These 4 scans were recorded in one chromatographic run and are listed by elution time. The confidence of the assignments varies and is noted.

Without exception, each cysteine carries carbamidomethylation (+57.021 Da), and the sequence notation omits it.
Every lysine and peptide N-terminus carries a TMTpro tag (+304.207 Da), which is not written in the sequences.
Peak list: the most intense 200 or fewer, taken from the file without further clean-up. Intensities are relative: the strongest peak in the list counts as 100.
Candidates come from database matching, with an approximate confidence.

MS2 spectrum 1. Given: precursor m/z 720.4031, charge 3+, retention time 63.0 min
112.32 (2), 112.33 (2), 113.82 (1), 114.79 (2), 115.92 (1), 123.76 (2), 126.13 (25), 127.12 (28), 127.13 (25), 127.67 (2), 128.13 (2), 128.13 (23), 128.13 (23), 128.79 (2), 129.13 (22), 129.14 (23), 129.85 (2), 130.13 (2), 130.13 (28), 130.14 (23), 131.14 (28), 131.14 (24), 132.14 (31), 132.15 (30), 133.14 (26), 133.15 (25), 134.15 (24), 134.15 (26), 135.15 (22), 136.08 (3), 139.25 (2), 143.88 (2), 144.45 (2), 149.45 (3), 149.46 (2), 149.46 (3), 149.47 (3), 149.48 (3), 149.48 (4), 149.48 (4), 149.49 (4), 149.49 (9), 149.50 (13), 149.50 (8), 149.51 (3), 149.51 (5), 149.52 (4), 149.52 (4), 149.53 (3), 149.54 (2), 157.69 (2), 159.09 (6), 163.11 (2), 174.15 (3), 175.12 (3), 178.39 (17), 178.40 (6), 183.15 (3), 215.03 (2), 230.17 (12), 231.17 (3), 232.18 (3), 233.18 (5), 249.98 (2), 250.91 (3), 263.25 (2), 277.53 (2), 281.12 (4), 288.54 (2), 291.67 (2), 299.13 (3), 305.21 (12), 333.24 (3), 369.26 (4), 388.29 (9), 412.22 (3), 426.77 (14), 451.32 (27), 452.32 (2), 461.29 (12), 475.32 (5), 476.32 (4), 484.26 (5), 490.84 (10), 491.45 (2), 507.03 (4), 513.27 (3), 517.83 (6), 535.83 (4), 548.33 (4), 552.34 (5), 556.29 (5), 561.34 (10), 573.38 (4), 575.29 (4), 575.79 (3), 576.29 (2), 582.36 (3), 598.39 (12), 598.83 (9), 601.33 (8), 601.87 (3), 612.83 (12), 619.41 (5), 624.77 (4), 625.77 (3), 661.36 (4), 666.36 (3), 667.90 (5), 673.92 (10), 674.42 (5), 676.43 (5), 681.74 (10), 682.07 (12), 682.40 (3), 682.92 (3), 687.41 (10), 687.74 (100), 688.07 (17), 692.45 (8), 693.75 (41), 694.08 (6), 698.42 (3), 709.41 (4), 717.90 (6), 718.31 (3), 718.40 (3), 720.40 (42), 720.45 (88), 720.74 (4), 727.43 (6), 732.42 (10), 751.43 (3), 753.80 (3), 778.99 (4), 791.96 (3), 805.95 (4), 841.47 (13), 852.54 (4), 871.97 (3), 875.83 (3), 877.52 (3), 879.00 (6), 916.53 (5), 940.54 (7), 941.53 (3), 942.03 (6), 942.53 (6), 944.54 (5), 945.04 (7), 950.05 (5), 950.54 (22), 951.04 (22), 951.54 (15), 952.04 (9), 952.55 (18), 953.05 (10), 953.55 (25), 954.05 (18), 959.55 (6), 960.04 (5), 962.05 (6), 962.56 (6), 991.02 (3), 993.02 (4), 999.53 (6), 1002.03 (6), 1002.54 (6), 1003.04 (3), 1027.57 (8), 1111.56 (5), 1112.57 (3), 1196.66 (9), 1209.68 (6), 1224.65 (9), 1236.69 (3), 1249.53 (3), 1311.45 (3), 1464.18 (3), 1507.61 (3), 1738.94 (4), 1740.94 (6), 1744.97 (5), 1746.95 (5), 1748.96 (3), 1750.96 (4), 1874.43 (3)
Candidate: KDS[+79.9663]LSVNEFK (prob. 99%)
Precursor mass error: +0.8 ppm; Order not shown by the fragments: S3-L4
Annotation: reporter ion at 126.13 | reporter ion at 127.12 | reporter ion at 127.13 | reporter ion at 128.13 | reporter ion at 128.13 | reporter ion at 128.13 | reporter ion at 129.13 | reporter ion at 129.14 | reporter ion at 130.13 | reporter ion at 130.13 | reporter ion at 130.14 | reporter ion at 131.14 | reporter ion at 131.14 | reporter ion at 132.14 | reporter ion at 132.15 | reporter ion at 133.14 | reporter ion at 133.15 | reporter ion at 134.15 | reporter ion at 134.15 | reporter ion at 135.15 | intact tag at 305.21 | b1++ at 369.26 | b2++ at 426.77 | y1 at 451.32 | y1 M+1 at 452.32 | b3-H3PO4++ at 461.29 | b4-H3PO4++ at 517.83 | b5-H3PO4++ at 561.34 | y2 at 598.39 | b5-H2O++ at 601.33 | b7-H3PO4++ at 667.90 | precursor-H3PO4+++ at 687.74 | precursor-H3PO4+++ M+1 at 688.07 | y3-H2O at 709.41 | precursor+++ at 720.40 | precursor+++ M+1 at 720.74 | y3 at 727.43 | b8-H3PO4++ at 732.42 | b9-H3PO4++ at 805.95 | y4 at 841.47 | b2 at 852.54 | y5 at 940.54 | y6 at 1027.57 | y8-H3PO4 at 1209.68

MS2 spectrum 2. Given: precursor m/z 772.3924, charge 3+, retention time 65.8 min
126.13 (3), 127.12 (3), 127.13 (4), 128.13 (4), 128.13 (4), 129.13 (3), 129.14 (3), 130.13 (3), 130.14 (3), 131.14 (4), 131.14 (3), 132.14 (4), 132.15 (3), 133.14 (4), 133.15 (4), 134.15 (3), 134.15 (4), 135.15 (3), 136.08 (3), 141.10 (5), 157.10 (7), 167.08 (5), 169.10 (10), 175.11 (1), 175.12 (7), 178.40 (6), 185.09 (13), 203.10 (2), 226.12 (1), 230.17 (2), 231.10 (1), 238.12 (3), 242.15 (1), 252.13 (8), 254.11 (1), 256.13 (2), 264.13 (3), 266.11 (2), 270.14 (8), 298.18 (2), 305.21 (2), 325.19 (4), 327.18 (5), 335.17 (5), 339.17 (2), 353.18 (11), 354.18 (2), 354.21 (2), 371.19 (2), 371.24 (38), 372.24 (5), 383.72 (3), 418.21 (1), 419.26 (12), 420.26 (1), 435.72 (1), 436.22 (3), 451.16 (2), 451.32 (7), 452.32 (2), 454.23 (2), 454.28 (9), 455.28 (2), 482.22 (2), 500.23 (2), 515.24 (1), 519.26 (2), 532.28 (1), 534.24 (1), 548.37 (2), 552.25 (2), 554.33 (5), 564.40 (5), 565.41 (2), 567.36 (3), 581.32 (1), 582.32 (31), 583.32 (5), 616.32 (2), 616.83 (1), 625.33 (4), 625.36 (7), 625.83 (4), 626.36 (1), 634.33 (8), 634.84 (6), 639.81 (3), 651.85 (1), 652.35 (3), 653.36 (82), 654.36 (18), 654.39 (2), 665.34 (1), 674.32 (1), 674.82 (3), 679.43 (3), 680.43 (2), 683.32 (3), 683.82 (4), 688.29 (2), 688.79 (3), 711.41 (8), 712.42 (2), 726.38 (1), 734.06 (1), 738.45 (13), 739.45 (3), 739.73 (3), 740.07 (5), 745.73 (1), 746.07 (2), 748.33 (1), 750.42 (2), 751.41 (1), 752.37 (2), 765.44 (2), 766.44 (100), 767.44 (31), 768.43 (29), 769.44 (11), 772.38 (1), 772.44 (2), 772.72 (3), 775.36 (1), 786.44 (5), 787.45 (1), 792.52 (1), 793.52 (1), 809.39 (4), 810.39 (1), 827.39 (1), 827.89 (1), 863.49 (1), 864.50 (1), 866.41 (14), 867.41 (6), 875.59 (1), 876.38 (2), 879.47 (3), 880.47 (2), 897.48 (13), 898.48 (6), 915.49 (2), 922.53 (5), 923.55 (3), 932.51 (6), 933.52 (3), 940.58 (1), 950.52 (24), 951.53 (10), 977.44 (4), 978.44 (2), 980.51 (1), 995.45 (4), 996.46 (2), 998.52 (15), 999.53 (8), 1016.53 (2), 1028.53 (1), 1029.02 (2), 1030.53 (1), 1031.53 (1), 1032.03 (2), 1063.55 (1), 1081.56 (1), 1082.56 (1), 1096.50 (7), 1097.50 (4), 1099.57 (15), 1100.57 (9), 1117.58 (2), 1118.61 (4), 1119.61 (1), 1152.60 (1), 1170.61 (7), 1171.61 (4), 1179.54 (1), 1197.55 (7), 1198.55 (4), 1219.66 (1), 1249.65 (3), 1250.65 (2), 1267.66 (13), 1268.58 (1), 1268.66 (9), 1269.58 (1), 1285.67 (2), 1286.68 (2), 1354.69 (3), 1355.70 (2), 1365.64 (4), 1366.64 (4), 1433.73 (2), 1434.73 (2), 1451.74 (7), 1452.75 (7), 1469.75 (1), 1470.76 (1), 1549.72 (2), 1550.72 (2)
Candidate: NYALPSPATTEGGSLT[+79.9663]PVR (prob. 99%)
Precursor mass error: +1.0 ppm; Order not shown by the fragments: P17-V18
Annotation: reporter ion at 126.13 | reporter ion at 127.12 | reporter ion at 127.13 | reporter ion at 128.13 | reporter ion at 128.13 | reporter ion at 129.13 | reporter ion at 129.14 | reporter ion at 130.13 | reporter ion at 130.14 | reporter ion at 131.14 | reporter ion at 131.14 | reporter ion at 132.14 | reporter ion at 132.15 | reporter ion at 133.14 | reporter ion at 133.15 | reporter ion at 134.15 | reporter ion at 134.15 | reporter ion at 135.15 | immonium Y at 136.08 | internal PA-CO at 141.10 | internal PS-CO at 157.10 | internal PS-H2O at 167.08 | internal PA at 169.10 | internal TT-CO at 175.11 | y1 at 175.12 | internal PS at 185.09 | internal TT at 203.10 | internal TE at 231.10 | internal SPA-H2O at 238.12 | internal PAT-H2O at 252.13 | internal SPA at 256.13 | internal PAT at 270.14 | internal LPS at 298.18 | intact tag at 305.21 | internal PSPA at 353.18 | internal PSPA M+1 at 354.18 | y3-NH3 at 354.21 | internal PATT at 371.19 | y3 at 371.24 | y3 M+1 at 372.24 | b1 at 419.26 | b1 M+1 at 420.26 | internal PSPAT at 454.23 | y4-H3PO4 at 454.28 | y4-H3PO4 M+1 at 455.28 | internal PATTE at 500.23 | y4-H2O at 534.24 | y4 at 552.25 | a2 at 554.33 | y5-H3PO4 at 567.36 | b2 at 582.32 | b2 M+1 at 583.32 | a3 at 625.36 | a3 M+1 at 626.36 | y13-H3PO4++ at 634.33 | y13-H3PO4++ M+1 at 634.84 | b3 at 653.36 | b3 M+1 at 654.36 | y6-H3PO4 at 654.39 | y5 at 665.34 | y13-H2O++ at 674.32 | y13++ at 683.32 | y13++ M+1 at 683.82 | y7-H3PO4 at 711.41 | y7-H3PO4 M+1 at 712.42 | y15-H3PO4++ at 726.38 | a4 at 738.45 | a4 M+1 at 739.45 | precursor-H3PO4+++ at 739.73 | precursor-H3PO4+++ M+1 at 740.07 | y6 at 752.37 | b4 at 766.44 | b4 M+1 at 767.44 | y8-H3PO4 at 768.43 | y8-H3PO4 M+1 at 769.44 | y15++ at 775.36 | y7 at 809.39 | y7 M+1 at 810.39 | b5 at 863.49 | b5 M+1 at 864.50 | y8 at 866.41 | y8 M+1 at 867.41 | y9-H3PO4 at 897.48 | y9-H3PO4 M+1 at 898.48 | a6 at 922.53 | b6-H2O at 932.51 | b6-H2O M+1 at 933.52 | b6 at 950.52 | b6 M+1 at 951.53 | y9-H2O at 977.44 | y9-H2O M+1 at 978.44 | y9 at 995.45 | y9 M+1 at 996.46 | y10-H3PO4 at 998.52 | y10-H3PO4 M+1 at 999.53 | y10 at 1096.50 | y10 M+1 at 1097.50 | y11-H3PO4 at 1099.57 | y11-H3PO4 M+1 at 1100.57 | b8 at 1118.61 | b8 M+1 at 1119.61 | y12-H3PO4 at 1170.61 | y12-H3PO4 M+1 at 1171.61 | y11-H2O at 1179.54 | y11 at 1197.55 | y11 M+1 at 1198.55 | b9 at 1219.66 | y13-H3PO4 at 1267.66 | y12 at 1268.58 | y13-H3PO4 M+1 at 1268.66 | y12 M+1 at 1269.58 | y14-H3PO4 at 1354.69 | y14-H3PO4 M+1 at 1355.70 | y13 at 1365.64 | y13 M+1 at 1366.64 | y15-H3PO4 at 1451.74 | y15-H3PO4 M+1 at 1452.75 | y15 at 1549.72 | y15 M+1 at 1550.72

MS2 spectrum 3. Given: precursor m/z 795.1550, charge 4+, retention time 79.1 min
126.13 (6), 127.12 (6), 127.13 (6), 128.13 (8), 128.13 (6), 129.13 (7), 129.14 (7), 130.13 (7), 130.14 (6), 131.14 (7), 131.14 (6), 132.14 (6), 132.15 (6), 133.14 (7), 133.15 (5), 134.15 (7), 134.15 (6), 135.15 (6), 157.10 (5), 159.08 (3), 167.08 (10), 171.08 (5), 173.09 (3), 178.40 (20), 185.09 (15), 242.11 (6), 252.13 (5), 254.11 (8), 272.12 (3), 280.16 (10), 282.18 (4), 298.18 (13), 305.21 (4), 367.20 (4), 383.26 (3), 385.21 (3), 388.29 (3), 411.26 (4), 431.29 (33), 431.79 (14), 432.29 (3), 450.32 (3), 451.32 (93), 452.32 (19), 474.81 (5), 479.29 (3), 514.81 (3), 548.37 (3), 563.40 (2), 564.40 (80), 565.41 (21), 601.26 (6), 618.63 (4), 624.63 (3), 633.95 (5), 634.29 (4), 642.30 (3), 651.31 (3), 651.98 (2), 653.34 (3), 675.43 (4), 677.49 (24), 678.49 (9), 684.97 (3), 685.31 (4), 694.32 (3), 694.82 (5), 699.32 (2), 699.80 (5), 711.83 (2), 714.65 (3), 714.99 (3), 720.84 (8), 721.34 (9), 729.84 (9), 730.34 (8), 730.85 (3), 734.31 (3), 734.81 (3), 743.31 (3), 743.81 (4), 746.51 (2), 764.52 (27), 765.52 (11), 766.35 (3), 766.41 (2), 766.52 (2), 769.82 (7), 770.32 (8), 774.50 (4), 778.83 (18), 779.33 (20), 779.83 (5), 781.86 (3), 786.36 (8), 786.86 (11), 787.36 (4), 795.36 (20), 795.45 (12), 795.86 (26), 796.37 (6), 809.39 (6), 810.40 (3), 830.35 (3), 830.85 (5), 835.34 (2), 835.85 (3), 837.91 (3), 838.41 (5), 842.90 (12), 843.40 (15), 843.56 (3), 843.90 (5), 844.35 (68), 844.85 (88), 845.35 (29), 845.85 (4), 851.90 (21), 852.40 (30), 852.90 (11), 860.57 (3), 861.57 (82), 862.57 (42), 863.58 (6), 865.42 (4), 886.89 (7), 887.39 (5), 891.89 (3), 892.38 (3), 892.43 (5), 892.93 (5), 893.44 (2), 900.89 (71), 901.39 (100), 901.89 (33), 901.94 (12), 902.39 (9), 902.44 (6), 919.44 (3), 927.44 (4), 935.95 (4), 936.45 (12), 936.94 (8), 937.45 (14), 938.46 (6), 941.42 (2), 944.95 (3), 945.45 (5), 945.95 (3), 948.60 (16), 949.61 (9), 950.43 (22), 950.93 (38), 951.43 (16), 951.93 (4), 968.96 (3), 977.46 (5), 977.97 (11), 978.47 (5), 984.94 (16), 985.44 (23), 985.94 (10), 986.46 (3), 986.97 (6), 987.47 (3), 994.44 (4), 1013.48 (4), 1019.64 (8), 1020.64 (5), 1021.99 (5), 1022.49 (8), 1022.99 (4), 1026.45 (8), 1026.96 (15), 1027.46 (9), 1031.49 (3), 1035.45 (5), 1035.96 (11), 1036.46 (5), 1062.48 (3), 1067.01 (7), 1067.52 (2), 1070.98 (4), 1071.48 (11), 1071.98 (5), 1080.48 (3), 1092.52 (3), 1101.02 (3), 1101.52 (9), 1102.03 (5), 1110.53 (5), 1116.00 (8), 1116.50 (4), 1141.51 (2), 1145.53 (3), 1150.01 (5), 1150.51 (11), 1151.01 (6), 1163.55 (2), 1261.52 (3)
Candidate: SSSSS[+79.9663]SQPEHSAMLVSTAASPSLIK (prob. 50%); or SSSSSS[+79.9663]QPEHSAMLVSTAASPSLIK (prob. 25%); or SSS[+79.9663]SSSQPEHSAMLVSTAASPSLIK (prob. 10%); or SS[+79.9663]SSSSQPEHSAMLVSTAASPSLIK (prob. 10%)
These differ only in where the modification sits.
Annotation for the first candidate: reporter ion at 126.13 | reporter ion at 127.12 | reporter ion at 127.13 | reporter ion at 128.13 | reporter ion at 128.13 | reporter ion at 129.13 | reporter ion at 129.14 | reporter ion at 130.13 | reporter ion at 130.14 | reporter ion at 131.14 | reporter ion at 131.14 | reporter ion at 132.14 | reporter ion at 132.15 | reporter ion at 133.14 | reporter ion at 133.15 | reporter ion at 134.15 | reporter ion at 134.15 | reporter ion at 135.15 | internal SP-CO at 157.10 | internal SA at 159.08 | internal SP-H2O at 167.08 | internal TA at 173.09 | internal SP at 185.09 | internal SPS-H2O at 254.11 | internal SPS at 272.12 | internal PSL-H2O at 280.16 | internal PSL at 298.18 | intact tag at 305.21 | internal SPSL at 385.21 | internal PSLI at 411.26 | y5++ at 431.29 | y5++ M+1 at 431.79 | y5++ M+2 at 432.29 | y1 at 451.32 | y1 M+1 at 452.32 | y6++ at 474.81 | y2 at 564.40 | y2 M+1 at 565.41 | b4 at 653.34 | y3 at 677.49 | y3 M+1 at 678.49 | b11-H3PO4++ at 694.32 | b10++ at 699.80 | b12-H3PO4++ at 729.84 | b12-H3PO4++ M+1 at 730.34 | b12-H3PO4++ M+2 at 730.85 | b11-H2O++ at 734.31 | b11-H2O++ M+1 at 734.81 | b11++ at 743.31 | b11++ M+1 at 743.81 | y4-H2O at 746.51 | y4 at 764.52 | y4 M+1 at 765.52 | y4 M+2 at 766.52 | b12-H2O++ at 769.82 | b12-H2O++ M+1 at 770.32 | b12++ at 778.83 | b12++ M+1 at 779.33 | b12++ M+2 at 779.83 | b6-H3PO4 at 809.39 | b6-H3PO4 M+1 at 810.40 | b13-H2O++ at 835.34 | b13-H2O++ M+1 at 835.85 | y5-H2O at 843.56 | b13++ at 844.35 | b13++ M+1 at 844.85 | b13++ M+2 at 845.35 | b13++ M+3 at 845.85 | b14-H3PO4++ at 851.90 | b14-H3PO4++ M+1 at 852.40 | b14-H3PO4++ M+2 at 852.90 | y5 at 861.57 | y5 M+1 at 862.57 | y5 M+2 at 863.58 | b14-H2O++ at 891.89 | b14-NH3++ at 892.38 | b14++ at 900.89 | b14++ M+1 at 901.39 | b14++ M+2 at 901.89 | b14++ M+3 at 902.39 | b7-H3PO4 at 937.45 | b7-H3PO4 M+1 at 938.46 | b15-H2O++ at 941.42 | b16-H3PO4++ at 944.95 | b16-H3PO4++ M+1 at 945.45 | b16-H3PO4++ M+2 at 945.95 | y6 at 948.60 | y6 M+1 at 949.61 | b15++ at 950.43 | b15++ M+1 at 950.93 | b15++ M+2 at 951.43 | b15++ M+3 at 951.93 | b16-H2O++ at 984.94 | b16-NH3++ at 985.44 | b16-NH3++ M+1 at 985.94 | y7 at 1019.64 | y7 M+1 at 1020.64 | b17-NH3++ at 1035.96 | b17-NH3++ M+1 at 1036.46 | b18-H2O++ at 1070.98 | b18-NH3++ at 1071.48 | b18-NH3++ M+1 at 1071.98 | b20-H2O++ at 1150.01 | b20-NH3++ at 1150.51 | b20-NH3++ M+1 at 1151.01 | b9-H3PO4 at 1163.55 | b9 at 1261.52

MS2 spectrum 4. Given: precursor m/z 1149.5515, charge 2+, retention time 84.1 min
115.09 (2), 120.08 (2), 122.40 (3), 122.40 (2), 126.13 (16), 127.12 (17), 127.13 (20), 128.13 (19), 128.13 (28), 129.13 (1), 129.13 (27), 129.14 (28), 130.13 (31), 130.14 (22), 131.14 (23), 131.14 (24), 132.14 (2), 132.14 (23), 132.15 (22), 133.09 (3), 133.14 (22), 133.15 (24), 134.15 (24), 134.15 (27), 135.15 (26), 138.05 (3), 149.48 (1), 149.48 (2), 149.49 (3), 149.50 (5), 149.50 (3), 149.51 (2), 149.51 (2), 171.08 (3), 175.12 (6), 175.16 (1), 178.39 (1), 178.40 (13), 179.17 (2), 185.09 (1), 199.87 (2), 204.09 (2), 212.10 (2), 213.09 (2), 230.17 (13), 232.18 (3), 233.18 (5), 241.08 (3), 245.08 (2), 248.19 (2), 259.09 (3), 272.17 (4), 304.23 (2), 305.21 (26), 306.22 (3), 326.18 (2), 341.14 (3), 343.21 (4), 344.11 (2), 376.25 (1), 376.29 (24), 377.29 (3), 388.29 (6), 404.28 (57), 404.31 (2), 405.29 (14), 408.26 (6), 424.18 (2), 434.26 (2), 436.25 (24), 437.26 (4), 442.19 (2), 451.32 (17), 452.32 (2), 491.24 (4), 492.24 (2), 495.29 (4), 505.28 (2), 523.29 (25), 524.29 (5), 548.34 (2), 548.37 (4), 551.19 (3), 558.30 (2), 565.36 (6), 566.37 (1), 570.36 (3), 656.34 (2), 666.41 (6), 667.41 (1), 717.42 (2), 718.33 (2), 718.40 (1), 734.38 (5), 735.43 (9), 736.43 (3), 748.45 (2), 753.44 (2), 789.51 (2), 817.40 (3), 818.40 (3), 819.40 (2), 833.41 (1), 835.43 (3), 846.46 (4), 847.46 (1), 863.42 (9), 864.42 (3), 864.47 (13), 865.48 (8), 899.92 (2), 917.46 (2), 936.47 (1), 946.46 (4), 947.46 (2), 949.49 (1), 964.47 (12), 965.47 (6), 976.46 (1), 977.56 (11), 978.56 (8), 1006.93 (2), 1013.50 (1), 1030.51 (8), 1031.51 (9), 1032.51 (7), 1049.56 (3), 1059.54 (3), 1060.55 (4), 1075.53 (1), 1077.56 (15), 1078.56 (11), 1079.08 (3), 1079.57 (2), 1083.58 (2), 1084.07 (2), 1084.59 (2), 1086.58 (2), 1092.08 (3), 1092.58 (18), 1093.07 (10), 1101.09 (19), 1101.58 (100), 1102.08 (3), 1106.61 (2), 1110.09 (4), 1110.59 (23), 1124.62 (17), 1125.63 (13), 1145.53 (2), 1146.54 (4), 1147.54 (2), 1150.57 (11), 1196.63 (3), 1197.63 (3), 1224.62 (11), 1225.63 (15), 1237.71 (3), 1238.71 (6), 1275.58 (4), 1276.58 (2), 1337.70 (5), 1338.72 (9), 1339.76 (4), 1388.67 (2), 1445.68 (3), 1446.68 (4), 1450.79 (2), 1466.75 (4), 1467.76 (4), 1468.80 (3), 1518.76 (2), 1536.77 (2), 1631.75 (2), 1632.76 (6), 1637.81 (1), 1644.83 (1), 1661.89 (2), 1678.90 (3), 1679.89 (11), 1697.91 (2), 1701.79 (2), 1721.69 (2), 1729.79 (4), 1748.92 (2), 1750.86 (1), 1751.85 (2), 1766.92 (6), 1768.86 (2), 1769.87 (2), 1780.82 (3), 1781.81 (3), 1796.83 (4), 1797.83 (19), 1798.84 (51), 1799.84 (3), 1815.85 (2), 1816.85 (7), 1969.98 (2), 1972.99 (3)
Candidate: VPS[+79.9663]WGLEDNVVCSQPAR (prob. 90%)
Precursor mass error: +2.1 ppm; Order not shown by the fragments: P2-E7, N9-V10, S13-Q14, P15-A16
Annotation: reporter ion at 126.13 | reporter ion at 127.12 | reporter ion at 127.13 | reporter ion at 128.13 | reporter ion at 128.13 | reporter ion at 129.13 | reporter ion at 129.13 | reporter ion at 129.14 | reporter ion at 130.13 | reporter ion at 130.14 | reporter ion at 131.14 | reporter ion at 131.14 | reporter ion at 132.14 | reporter ion at 132.14 | reporter ion at 132.15 | reporter ion at 133.14 | reporter ion at 133.15 | reporter ion at 134.15 | reporter ion at 134.15 | reporter ion at 135.15 | y1 at 175.12 | intact tag at 305.21 | intact tag M+1 at 306.22 | y3-NH3 at 326.18 | y3 at 343.21 | a1 at 376.29 | a1 M+1 at 377.29 | b1 at 404.28 | b1 M+1 at 405.29 | y5 at 558.30 | b3-H3PO4 at 570.36 | y6 at 718.33 | y7 at 817.40 | y9 at 1030.51 | y9 M+1 at 1031.51 | y9 M+2 at 1032.51 | y10 at 1145.53 | y16-H3PO4 at 1796.83

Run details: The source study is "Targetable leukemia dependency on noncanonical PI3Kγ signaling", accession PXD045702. Sample source (organism): Homo sapiens. Experimental condition: extract: phosphopeptide enrichment (Fe-NTA). The digesting enzyme was trypsin. Fragmentation by HCD; spectra measured on Orbitrap Fusion Lumos.